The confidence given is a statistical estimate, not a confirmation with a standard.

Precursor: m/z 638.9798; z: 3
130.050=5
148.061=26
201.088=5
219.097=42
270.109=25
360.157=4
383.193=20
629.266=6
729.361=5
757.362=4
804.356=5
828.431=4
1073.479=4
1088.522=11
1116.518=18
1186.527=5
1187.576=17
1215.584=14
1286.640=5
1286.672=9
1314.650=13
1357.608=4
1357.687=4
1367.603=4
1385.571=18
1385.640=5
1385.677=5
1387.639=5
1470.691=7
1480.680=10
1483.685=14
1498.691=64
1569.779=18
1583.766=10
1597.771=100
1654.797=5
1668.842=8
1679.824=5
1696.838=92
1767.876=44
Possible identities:
1. LPGDPFDNSSRPSQVVAE	high, 90%
Calculated mass: 1913.9119 Da
Error: +2.9 ppm
Cleavages seen: 5 of 17
Protein: Elongation factor 2 (EEF2, P13639)
Protein positions: 820-837
Neutral mass: 1913.918 Da
Stretches of unproven order: L1-D4, P5-Q14
Matched peaks: y1 (148.061); y2 (219.097); b4 (383.193); b14 (1498.691); b15 (1597.771); b16 (1696.838); b17 (1767.876); y1-H2O (130.050); y2-H2O (201.088); b14-H2O (1480.680); b16-NH3 (1679.824); a15 (1569.779); a16 (1668.842); PGD internal (270.109); DPF internal (360.157)

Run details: The analysed material came from Homo sapiens. The sample: run type: fraction series; strain: IHW09090; material: HLA-homozygous B lymphoblastoid cells; medium: RPMI with 15% fetal bovine serum and sodium pyruvate; extract: HLA-DQ-bound peptides (SPVL3 antibody affinity eluate); fraction: RP-HPLC fraction 21. The analysis was done without digesting the sample with a protease. MS used: TripleTOF 5600.